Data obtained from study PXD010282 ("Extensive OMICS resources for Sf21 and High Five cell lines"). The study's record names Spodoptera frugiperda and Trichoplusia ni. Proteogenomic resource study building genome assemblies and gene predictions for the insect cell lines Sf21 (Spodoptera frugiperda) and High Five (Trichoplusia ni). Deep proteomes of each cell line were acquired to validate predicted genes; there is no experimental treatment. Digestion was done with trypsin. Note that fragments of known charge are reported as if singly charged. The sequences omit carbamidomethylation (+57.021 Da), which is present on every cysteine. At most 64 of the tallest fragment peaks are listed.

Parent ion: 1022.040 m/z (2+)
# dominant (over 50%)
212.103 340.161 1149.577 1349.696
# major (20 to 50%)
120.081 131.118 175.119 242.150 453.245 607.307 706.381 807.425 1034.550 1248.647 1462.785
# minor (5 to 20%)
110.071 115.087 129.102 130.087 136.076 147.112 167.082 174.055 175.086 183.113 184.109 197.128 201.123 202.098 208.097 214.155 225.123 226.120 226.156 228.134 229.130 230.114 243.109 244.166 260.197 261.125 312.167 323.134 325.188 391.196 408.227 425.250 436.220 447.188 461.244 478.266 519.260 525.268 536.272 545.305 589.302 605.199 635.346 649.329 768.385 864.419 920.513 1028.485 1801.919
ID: LQPNQLTVDNLTVEW[Dioxidation]LK [fairly confident]
Elemental formula: C91H147N23O30
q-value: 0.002
Order not shown by the fragments: L1-Q2, P3-N4
Assignments:
ion	m/z
y(1)	147.11
y(2)	260.20
y(3)	478.27
y(4)	607.31
y(5)	706.38
y(6)	807.43
y(7)	920.51
y(8)	1034.55
y(9)	1149.58
y(10)	1248.65
y(11)	1349.70
y(12)	1462.79
y(15)	1801.92
b(2)	242.15
b(4)	453.25
y(1)-18	129.10
y(1)-17	130.09
y(3)-17	461.24
y(4)-18	589.30
b(2)-17	225.12
b(4)-17	436.22
a(2)	214.16
a(4)	425.25
internal TV-18	183.11
internal PN-28	184.11
internal TV	201.12
internal PN	212.10
internal QP	226.12
internal NL	228.13
internal NQ	243.11
internal QPN	340.16
internal VEW[Dioxidation]	447.19